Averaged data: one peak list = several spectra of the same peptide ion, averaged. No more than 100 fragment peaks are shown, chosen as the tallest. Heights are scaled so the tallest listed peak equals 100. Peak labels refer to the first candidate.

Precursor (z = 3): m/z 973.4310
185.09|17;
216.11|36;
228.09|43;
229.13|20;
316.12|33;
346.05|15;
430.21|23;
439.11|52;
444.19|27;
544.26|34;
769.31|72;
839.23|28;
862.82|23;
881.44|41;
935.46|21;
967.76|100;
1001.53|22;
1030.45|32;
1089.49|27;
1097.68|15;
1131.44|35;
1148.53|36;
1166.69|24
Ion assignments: 430.21 y4, 216.11 y4²⁺, 544.26 y5 +N, 1030.45 y9, 1097.68 y19²⁺, 1166.69 y20²⁺ +H, 316.12 b2 +WE, 839.23 b7, 1089.49 b9 +LH, 1131.44 b19²⁺, 444.19 b12-H2O³⁺
Ranking:
* WEEAAHDLHTASN[Deamidated]M[Oxidation]DYDEEINAVLK: 0.70
* WEEAAHDLHTASNM[Oxidation]DYDEEIN[Deamidated]AVLK: 0.20

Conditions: The material is from Zea mays. Fragmentation = HCD. Low-resolution MS/MS; allow 0.5 m/z on fragment masses.